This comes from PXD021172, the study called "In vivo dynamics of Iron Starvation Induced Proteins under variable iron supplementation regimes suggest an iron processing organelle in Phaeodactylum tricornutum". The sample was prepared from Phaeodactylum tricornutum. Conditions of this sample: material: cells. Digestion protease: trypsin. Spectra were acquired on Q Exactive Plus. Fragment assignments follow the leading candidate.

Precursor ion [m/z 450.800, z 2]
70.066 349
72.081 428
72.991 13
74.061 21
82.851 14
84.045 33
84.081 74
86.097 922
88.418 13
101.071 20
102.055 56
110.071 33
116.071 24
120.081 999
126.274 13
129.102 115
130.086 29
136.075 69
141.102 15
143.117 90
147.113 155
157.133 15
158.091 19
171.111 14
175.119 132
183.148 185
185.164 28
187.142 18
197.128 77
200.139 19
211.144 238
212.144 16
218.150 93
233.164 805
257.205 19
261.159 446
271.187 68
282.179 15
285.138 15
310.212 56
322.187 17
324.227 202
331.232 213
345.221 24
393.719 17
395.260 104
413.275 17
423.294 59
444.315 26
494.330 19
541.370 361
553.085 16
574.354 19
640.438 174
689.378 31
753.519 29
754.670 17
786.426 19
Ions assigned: imm. P at 70.066, imm. V at 72.081, imm. K-NH3 at 84.081, imm. L/I at 86.097, imm. F at 120.081, y_1-H2O at 129.102, y_1-NH3 at 130.086, y_1 at 147.113, int. PI-CO at 183.148, int. VP at 197.128, y_2-H2O at 200.139, int. PI at 211.144, int. PI M+1 at 212.144, y_2 at 218.150, a_2 at 233.164, b_2 at 261.159, y_5^2 at 271.187, int. LVP at 310.212, int. PIL at 324.227, y_3 at 331.232, int. LVPI at 423.294, y_4 at 444.315, y_5 at 541.370, y_6 at 640.438, y_7 at 753.519
First choice: FLVPILAK (0.99)
Backbone bonds with an ion: 7 of 7
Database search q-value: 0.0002
From protein: Cation/H+ exchanger transmembrane domain-containing protein (PHATRDRAFT_44889, B7FW09)
Organism: Phaeodactylum tricornutum